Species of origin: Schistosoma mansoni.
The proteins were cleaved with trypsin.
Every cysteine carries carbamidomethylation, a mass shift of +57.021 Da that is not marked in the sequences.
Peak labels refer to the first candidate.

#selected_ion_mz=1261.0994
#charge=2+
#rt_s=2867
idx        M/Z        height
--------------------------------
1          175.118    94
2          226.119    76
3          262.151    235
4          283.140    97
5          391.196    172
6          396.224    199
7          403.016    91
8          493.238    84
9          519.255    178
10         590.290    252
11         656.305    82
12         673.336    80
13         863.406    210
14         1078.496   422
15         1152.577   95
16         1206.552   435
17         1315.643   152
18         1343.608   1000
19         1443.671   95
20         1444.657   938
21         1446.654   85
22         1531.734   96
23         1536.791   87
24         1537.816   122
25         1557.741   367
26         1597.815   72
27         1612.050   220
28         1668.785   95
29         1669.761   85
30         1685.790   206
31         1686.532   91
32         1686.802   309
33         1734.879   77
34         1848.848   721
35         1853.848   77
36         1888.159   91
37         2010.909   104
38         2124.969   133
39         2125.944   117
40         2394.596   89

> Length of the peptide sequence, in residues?
The peptide is 21 residues long.

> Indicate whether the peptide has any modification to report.
None.

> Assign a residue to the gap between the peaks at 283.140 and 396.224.
The step is 113.084; leucine or isoleucine (L/I) has residue mass 113.084 and matches it.

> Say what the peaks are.
175.118: y1 | 226.119: int(PQ) | 262.151: y2 | 283.140: b3 | 391.196: y3 | 396.224: b4 | 493.238: b5-NH3 | 519.255: y4 | 590.290: y5 | 656.305: b6-NH3 | 673.336: b6 | 863.406: y7 | 1078.496: y9 | 1206.552: y10 | 1315.643: b11 | 1343.608: y11 | 1444.657: y12 | 1557.741: y13 | 1668.785: y14-NH3 | 1685.790: y14 | 1686.802: y14 isotope | 1848.848: y15 | 2125.944: y17

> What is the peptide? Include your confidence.
1. GPQLNYYQLTHQSQCLAQESR: near certain, 99%

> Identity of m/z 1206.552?
Assignment for m/z 1206.552: y10, i.e. the last 10 residues (QSQCLAQESR), charge 1+.

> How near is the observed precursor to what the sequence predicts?
The computed m/z is 1261.0981; the error is therefore +1.1 ppm.

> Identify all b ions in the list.
b3, b4, b6 and b11.